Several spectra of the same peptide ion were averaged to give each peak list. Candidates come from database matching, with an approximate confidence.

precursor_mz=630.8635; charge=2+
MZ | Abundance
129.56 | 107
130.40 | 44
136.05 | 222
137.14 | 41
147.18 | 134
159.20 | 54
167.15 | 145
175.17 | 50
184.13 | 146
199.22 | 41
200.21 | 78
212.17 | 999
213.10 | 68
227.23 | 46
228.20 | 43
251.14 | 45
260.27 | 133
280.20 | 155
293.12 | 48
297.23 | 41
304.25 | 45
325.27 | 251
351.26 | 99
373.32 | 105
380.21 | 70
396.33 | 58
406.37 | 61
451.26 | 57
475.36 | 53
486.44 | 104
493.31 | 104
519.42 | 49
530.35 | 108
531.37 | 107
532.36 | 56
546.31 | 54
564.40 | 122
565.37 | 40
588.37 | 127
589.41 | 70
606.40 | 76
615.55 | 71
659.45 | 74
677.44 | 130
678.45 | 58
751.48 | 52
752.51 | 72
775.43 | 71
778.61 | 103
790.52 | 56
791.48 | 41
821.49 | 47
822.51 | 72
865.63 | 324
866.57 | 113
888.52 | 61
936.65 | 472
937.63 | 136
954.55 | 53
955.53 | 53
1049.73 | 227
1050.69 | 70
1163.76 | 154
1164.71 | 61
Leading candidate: PNIASYELLLK
Confidence in the match: near certain, 99%
Formula: C59H97N13O17 | Monoisotopic mass: 1259.7125 Da | Intensity explained: 58% | Backbone bonds with an ion: 10 of 10 | Stretches of unproven order: none
Fragment assignments: b2 at 212.17, y8 at 936.65, y7 at 865.63, b3 at 325.27, y9 at 1049.73, Imm-Y at 136.05, y10 at 1163.76, a2 at 184.13, y8 isotope at 937.63, y1 at 147.18, y2 at 260.27, y7 isotope at 866.57, y3 at 373.32, y4 at 486.44, y6 at 778.61, b7 at 775.43, y5 at 615.55, y9 isotope at 1050.69, y10 isotope at 1164.71, b8 at 888.52, b4 at 396.33, a3 at 297.23

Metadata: Source organism: Zea mays. For these spectra the fragmentation method was HCD. Fragment tolerance: 0.5 m/z.